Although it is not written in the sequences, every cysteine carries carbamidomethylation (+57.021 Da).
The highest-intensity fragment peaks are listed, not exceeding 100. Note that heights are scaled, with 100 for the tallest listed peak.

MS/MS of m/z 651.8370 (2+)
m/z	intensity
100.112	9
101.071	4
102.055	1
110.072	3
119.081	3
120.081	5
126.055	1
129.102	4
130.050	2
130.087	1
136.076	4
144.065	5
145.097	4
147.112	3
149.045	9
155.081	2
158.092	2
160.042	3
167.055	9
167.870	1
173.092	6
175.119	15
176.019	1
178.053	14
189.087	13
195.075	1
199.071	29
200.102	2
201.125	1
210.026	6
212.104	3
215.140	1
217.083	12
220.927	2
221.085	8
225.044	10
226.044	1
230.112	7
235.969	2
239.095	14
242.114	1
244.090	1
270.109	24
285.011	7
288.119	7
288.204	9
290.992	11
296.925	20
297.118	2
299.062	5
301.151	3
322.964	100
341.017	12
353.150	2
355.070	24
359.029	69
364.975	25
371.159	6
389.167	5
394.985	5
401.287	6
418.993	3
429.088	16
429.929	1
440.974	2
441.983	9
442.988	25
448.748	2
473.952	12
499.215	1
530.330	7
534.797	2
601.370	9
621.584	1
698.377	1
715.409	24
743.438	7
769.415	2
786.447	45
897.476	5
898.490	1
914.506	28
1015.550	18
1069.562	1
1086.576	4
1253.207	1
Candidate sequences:
1) DTATQANAELLR [99%]
Mods: none | Calculated monoisotopic mass: 1301.6575 Da | Order not fixed by the main ion series: D1-T2
Fragment assignments:
175.119 → y1 +R
288.204 → y2 +L
401.287 → y3 +L
530.330 → y4 +E
601.370 → y5 +A
715.409 → y6 +N
786.447 → y7 +A
914.506 → y8 +Q
1015.550 → y9 +T
217.083 → b2 +DT
288.119 → b3 +A
389.167 → b4 +T
158.092 → y1-NH3
698.377 → y6-NH3
769.415 → y7-NH3
897.476 → y8-NH3
448.748 → y8-H2O++
1069.562 → y10-NH3
534.797 → y10-H2O++
199.071 → b2-H2O
270.109 → b3-H2O
371.159 → b4-H2O
499.215 → b5-H2O
189.087 → a2
301.151 → internal ATQ
101.071 → imm. Q
102.055 → imm. E

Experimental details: The digestion used trypsin. MS instrument: Orbitrap Fusion. The peak lists were processed by MaxQuant, which moves fragments of known charge to their 1+ m/z.